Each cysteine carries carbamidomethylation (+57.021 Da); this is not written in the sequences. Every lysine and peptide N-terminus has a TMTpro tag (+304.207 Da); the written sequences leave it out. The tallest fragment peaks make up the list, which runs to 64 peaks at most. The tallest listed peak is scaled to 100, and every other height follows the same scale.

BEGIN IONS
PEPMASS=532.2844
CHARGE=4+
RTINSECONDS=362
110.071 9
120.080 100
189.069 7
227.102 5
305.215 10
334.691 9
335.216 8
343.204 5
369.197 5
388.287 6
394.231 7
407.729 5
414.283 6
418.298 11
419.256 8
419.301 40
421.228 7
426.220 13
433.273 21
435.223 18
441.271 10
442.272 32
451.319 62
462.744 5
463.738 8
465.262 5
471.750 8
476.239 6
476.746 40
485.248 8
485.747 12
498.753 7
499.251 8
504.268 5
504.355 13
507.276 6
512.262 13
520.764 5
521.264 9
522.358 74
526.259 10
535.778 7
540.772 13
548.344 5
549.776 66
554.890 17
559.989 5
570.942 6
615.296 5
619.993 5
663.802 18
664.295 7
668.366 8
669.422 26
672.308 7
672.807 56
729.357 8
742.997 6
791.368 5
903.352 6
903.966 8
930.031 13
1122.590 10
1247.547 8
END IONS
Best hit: HPESNTAGMDIFAK 99%
PTMs: only the fixed ones
Elemental formula: C81[13C]14H150N20[15N]4O28S
Monoisotopic mass: 2125.1123 Da
Explained intensity: 65%
Bonds covered: 11 of 13
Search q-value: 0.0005
Source protein: Chloride intracellular channel protein 4 (CLIC4, Q9Y696)
Species: Homo sapiens
Order not shown by the fragments: P2-E3, S4-N5
Annotated peaks: 451.319 is y1 | 522.358 is y2 | 669.422 is y3 | 335.216 is y3^2+ | 442.272 is b1 | 668.366 is b3 | 435.223 is b5^2+ | 485.747 is b6^2+ | 521.264 is b7^2+ | 549.776 is b8^2+ | 615.296 is b9^2+ | 672.807 is b10^2+ | 729.357 is b11^2+ | 369.197 is b4-H2O^2+ | 426.220 is b5-H2O^2+ | 476.746 is b6-H2O^2+ | 512.262 is b7-H2O^2+ | 540.772 is b8-H2O^2+ | 663.802 is b10-H2O^2+ | 664.295 is b10-NH3^2+ | 189.069 is internal GM | 227.102 is internal PE | 110.071 is imm(H) | 120.080 is imm(F) | 305.215 is cleaved tag

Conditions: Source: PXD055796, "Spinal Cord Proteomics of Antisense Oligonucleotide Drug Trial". Source species: Homo sapiens. The sample: run type: fraction series; material: spinal cord tissue; extract: high-pH reversed-phase peptide fraction; fraction: 86. Proteins were proteolysed with trypsin. Mass spectrometer Orbitrap Astral, fragmentation HCD.